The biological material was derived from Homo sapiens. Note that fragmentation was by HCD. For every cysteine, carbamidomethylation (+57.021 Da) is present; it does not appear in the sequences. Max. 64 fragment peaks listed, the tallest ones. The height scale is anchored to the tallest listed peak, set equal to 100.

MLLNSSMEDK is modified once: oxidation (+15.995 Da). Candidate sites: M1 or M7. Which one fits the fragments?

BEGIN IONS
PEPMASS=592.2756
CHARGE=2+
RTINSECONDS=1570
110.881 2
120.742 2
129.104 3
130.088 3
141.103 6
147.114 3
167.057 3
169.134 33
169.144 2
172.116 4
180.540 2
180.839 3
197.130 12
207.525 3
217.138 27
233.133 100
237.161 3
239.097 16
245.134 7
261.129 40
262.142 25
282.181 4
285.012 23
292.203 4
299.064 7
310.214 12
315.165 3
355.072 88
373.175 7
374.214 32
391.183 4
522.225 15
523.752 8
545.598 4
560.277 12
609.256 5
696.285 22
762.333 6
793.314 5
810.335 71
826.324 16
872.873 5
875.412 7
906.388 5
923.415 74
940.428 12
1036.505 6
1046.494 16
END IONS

The modification resides on M1; written in full, M(ox)LLNSSMEDK. The fragment evidence, b2 at 261.129, y7 at 810.335 and y8 at 923.415, agrees with M1 but not with M7.

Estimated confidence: confident, 99%
Assigned peaks:
mz,ion
129.104,y1-H2O
130.088,y1-NH3
147.114,y1
197.130,b2-CH4SO
233.133,a2
261.129,b2
262.142,y2
310.214,b3-CH4SO
373.175,y3-H2O
374.214,b3
391.183,y3
522.225,y4
560.277,p-CH4SO^2
609.256,y5
696.285,y6
793.314,y7-NH3
810.335,y7
906.388,y8-NH3
923.415,y8
1036.505,y9